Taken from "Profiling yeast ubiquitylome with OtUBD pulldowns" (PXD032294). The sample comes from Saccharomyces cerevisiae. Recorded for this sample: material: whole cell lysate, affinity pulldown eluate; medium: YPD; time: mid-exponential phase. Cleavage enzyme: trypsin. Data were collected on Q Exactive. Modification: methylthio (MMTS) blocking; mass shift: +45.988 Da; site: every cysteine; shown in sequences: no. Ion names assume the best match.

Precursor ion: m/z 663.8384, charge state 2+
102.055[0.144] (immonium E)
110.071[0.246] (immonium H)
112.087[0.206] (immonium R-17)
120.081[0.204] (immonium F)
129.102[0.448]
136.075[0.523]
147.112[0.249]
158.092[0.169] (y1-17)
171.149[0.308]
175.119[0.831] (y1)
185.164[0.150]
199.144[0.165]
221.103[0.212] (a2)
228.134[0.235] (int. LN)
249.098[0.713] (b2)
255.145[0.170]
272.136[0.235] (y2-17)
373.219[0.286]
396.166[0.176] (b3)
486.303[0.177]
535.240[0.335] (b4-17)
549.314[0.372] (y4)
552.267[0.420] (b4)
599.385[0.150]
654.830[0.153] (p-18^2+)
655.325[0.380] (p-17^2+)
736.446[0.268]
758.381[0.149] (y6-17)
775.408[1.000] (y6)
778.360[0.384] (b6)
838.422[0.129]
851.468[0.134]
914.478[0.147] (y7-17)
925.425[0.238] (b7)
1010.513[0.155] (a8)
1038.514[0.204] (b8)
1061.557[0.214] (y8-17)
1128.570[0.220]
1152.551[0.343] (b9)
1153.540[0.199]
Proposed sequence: [Gln->pyro-Glu]-QHFRPEFLNR (prob. 0.99)
Molecular formula: C61H87N19O15
Calculated mass: 1325.6629 Da
Precursor mass error: -0.5 ppm
Explained intensity: 69%
Bonds covered: 7 of 9
Organism: Saccharomyces cerevisiae
Neutral mass: 1325.662 Da